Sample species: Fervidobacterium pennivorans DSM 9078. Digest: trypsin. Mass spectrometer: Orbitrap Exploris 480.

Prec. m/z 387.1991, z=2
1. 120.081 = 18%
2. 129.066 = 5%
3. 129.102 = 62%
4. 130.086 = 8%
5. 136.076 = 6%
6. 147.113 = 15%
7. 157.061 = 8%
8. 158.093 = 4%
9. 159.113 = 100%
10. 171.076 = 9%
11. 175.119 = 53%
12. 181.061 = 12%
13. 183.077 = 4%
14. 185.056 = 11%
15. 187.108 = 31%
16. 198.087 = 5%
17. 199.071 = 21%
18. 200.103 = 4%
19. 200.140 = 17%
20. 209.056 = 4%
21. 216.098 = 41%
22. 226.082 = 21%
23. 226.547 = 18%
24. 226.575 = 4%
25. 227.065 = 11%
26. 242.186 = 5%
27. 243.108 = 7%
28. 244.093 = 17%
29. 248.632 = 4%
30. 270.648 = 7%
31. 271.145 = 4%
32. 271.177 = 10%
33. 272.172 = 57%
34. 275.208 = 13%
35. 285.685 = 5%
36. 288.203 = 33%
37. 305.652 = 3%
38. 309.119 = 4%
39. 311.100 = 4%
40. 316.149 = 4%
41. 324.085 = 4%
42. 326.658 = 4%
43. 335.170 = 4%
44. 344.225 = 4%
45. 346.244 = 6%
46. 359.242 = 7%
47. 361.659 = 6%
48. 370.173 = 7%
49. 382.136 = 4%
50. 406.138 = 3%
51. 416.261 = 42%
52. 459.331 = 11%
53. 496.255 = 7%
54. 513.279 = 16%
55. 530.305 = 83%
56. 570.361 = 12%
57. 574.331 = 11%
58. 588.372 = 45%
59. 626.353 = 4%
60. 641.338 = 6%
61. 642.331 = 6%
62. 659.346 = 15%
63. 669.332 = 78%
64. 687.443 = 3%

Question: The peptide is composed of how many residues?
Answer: A total of 7 residues.

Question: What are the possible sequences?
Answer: NENGALR 99%

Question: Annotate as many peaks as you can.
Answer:
  175.119 y1
  288.203 y2
  359.242 y3
  416.261 y4
  530.305 y5
  659.346 y6
  244.093 b2
  158.093 y1-NH3
  271.177 y2-NH3
  513.279 y5-NH3
  641.338 y6-H2O
  226.082 b2-H2O
  227.065 b2-NH3
  216.098 a2
  243.108 internal NGA

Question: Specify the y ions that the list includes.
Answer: y1, y2, y3, y4, y5 and y6.